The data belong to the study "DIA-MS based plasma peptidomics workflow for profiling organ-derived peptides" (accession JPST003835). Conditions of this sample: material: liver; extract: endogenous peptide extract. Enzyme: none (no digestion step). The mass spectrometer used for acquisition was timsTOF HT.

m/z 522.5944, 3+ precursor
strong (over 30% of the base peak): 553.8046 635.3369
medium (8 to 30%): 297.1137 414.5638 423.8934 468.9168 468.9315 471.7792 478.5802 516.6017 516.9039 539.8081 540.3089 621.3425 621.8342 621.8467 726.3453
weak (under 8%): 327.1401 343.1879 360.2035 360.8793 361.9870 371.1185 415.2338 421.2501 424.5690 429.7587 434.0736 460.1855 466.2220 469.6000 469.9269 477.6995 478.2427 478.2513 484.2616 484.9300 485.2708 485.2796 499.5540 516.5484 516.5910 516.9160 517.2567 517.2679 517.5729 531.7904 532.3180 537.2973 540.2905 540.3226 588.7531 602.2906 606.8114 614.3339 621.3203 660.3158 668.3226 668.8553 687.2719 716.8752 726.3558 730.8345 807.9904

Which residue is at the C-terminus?
D (aspartate).

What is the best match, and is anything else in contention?
RWIRTQQHYYD 99%

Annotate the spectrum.
297.1137  y2
477.6995  y7++
343.1879  b2
421.2501  b6++
485.2708  b7++
553.8046  b8++
635.3369  b9++
716.8752  b10++
516.5910  precursor-H2O+++
516.9160  precursor-NH3+++

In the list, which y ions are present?
y2 and y7.

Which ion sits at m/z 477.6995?
Ion: y7++. m/z: 477.6995. Corresponds to the last 7 residues (TQQHYYD), charge 2+.

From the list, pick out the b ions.
b2, b6, b7, b8, b9 and b10.

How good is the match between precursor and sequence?
The calculated m/z comes out at 522.5918, for an error of +5.0 ppm.